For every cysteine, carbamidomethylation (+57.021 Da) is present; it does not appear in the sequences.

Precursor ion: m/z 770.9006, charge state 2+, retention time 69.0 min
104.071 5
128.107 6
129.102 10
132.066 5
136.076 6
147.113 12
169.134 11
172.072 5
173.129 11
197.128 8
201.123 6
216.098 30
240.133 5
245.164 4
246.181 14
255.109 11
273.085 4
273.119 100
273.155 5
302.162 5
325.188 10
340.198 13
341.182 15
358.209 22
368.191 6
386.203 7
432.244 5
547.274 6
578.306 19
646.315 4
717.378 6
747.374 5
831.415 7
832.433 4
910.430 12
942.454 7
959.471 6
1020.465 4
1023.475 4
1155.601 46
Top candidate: TNGLPVQNGIDADVK
Reliability: 0.99
Mods: none | Chemical formula: C65H109N19O24 | Monoisotopic mass: 1539.7893 Da | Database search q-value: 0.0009 | From protein: Pumilio homolog 1 (PUM1, Q14671) | Species: Homo sapiens | Order not fixed by the main ion series: T1-N2, P5-V6, G9-I10, A12-D13
Marked peaks: 129.10 y1-H2O; 147.11 y1; 169.13 internal PV-CO; 172.07 internal NG; 197.13 internal PV; 216.10 b2; 246.18 y2; 255.11 b3-H2O; 273.12 b3; 325.19 internal PVQ; 358.21 a4; 368.19 b4-H2O; 386.20 b4; 432.24 y4; 547.27 y5; 578.31 y11^2; 717.38 y7; 831.42 y8; 942.45 y9-NH3; 959.47 y9; 1155.60 y11

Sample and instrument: The material is from Homo sapiens. Recorded for this sample: material: CD4+ T helper cells (TH0 culture); treatment: UV crosslinking; extract: oligo-dT RNA interactome capture eluate, RNase treated. Proteins were subjected to digestion with trypsin. Instrument used: Q Exactive HF. Fragmentation used: HCD.